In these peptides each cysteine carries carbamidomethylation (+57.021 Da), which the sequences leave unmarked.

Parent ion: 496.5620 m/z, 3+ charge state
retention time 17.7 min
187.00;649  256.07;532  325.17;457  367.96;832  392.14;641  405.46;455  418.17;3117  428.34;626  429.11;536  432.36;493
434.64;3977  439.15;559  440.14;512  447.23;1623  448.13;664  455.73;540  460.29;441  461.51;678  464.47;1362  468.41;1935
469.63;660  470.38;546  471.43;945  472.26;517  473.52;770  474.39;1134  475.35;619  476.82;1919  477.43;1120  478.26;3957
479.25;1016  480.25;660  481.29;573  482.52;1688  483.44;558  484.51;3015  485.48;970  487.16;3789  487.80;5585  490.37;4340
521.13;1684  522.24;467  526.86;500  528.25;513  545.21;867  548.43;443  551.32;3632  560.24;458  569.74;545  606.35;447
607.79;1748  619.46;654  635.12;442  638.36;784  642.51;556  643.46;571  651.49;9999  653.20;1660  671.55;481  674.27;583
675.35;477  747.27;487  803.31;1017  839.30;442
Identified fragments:
y3+: 392.14
y4+: 521.13
y6++: 418.17
y7++: 482.52
y8++: 551.32
y8+++: 367.96
y9++: 607.79
y10++: 651.49
y10+++: 434.64
b2+: 187.00
b6+: 653.20
b7+: 839.30
b8++: 484.51
b3-H2O+: 256.07
y4+ M+1: 522.24
Likeliest peptide: GESLHEWKECGR
Est. probability: 0.99
Formula: C62H94N20O21S | Monoisotopic mass: 1486.6623 Da | Error: +1.2 ppm | Matched intensity: 40% | Cleavages seen: 8 of 11 | Precursor neutral mass: 1486.664 Da

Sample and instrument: Recorded for this sample: run type: standard; material: synthetic tryptic peptide pool. Spectra from Orbitrap Fusion ETD, fragmentation method CID. Fragment m/z values are accurate only to about 0.5. The sample consists of synthetic peptides.